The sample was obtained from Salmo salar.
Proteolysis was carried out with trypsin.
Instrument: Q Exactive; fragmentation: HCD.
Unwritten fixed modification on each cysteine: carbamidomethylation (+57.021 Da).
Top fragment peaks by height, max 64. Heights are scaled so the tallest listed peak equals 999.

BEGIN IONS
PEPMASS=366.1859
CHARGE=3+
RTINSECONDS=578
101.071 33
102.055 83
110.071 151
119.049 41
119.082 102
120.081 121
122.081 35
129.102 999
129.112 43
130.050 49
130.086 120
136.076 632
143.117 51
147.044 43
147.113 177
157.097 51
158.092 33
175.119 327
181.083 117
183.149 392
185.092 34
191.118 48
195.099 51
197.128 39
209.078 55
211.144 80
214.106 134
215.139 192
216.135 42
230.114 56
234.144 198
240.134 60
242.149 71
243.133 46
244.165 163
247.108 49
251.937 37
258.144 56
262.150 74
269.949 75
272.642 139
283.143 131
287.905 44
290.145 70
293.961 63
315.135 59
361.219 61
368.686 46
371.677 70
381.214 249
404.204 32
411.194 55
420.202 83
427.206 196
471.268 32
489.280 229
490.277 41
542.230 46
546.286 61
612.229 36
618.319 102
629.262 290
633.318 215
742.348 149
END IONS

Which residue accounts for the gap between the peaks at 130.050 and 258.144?
The gap is 128.094, which matches lysine (K), residue mass 128.095.

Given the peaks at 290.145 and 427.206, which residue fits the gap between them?
The match is histidine (H): gap 137.061, residue mass 137.059.

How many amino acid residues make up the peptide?
Residue count: 9.

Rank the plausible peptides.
{"(+42.01)-SKPLSDHDR": "98%"}

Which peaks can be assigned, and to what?
y1 (175.119); y5 (629.262); y3 (427.206); H immonium (110.071); y6 (742.348); y3²⁺ (214.106); a1 (102.055); y7²⁺ (420.202); y6²⁺ (371.677); y2 (290.145); b2-H2O (240.134); y5²⁺ (315.135); b2 (258.144); y7-H2O²⁺ (411.194); b1 (130.050); y4 (542.230); R immonium (129.112); y1-NH3 (158.092); b7²⁺ (404.204)